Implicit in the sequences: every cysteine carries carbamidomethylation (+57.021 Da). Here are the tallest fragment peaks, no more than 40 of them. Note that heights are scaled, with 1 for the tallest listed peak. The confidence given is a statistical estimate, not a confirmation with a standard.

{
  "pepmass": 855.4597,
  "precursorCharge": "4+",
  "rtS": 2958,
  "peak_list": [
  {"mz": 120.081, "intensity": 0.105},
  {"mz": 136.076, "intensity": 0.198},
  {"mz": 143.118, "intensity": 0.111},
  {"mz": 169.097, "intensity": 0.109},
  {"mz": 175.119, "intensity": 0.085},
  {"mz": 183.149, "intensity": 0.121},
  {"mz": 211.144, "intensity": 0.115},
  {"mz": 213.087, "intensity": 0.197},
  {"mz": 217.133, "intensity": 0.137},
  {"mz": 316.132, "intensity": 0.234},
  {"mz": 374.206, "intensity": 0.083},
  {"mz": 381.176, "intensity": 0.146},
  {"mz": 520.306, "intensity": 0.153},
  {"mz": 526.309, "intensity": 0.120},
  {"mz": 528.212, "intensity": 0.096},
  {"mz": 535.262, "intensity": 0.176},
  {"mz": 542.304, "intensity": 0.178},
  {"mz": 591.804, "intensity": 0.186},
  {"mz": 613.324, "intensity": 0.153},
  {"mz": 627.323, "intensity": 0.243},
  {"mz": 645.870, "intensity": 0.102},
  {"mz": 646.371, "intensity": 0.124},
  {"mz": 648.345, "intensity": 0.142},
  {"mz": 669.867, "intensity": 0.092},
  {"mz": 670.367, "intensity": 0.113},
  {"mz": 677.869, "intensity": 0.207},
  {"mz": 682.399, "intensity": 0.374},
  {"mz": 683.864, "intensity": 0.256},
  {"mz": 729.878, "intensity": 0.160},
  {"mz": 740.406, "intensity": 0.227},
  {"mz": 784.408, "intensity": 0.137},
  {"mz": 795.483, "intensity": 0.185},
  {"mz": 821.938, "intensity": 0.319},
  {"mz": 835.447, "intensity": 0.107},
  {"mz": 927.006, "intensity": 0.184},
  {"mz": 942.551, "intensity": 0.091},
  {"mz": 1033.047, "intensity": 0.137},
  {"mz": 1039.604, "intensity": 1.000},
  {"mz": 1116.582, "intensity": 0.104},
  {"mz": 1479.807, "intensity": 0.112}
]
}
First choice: LAPEHNQIVNHLIYPIPDPAM(ox)PFLGVHLTR, probability 90%
Modified residues: oxidation on M21
Chemical formula: C158H244N42O41S
Explained intensity: 76%
Backbone bonds with an ion: 13 of 29
Protein: L-2-hydroxyglutarate dehydrogenase (lhgD, P37339)
Location: 229-258
Neutral mass: 3417.810 Da
Stretches of unproven order: L1-N10, P15-I16, P17-D18, P19-M21, G25-V26, H27-T29
Peak assignments: {"y9": 1039.604, "y6": 682.399, "b14++": 821.938, "b12++": 683.864, "b11++": 627.323, "internal PAM(ox)": 316.132, "b13++": 740.406, "y12++": 677.869, "immonium Y": 136.076, "internal PD": 213.087, "y7": 795.483, "b16++": 927.006, "y9++": 520.306, "internal PDPA": 381.176, "b18++": 1033.047, "y12-CH4SO++ isotope": 646.371, "internal PI-CO": 183.149, "y4": 526.309, "internal PI": 211.144, "b13": 1479.807, "internal AP": 169.097, "immonium F": 120.081, "b10": 1116.582, "y12-CH4SO++": 645.870, "internal PDPAM(ox)": 528.212, "y8": 942.551, "y1": 175.119, "internal IYP": 374.206}

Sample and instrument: Source species: Escherichia coli. Conditions of this sample: run type: fraction series; strain: K12; material: cells; treatment: photo-leucine labelling and in-cell UV crosslinking; dose: 0.75 mM photo-leucine; time: 22 h growth; medium: M9 minimal medium with 0.2% glucose; extract: membrane fraction, crosslinked peptides enriched by SCX and SEC; fraction: SCX20_SEC6. Protease used: trypsin. Instrument | Orbitrap Fusion Lumos.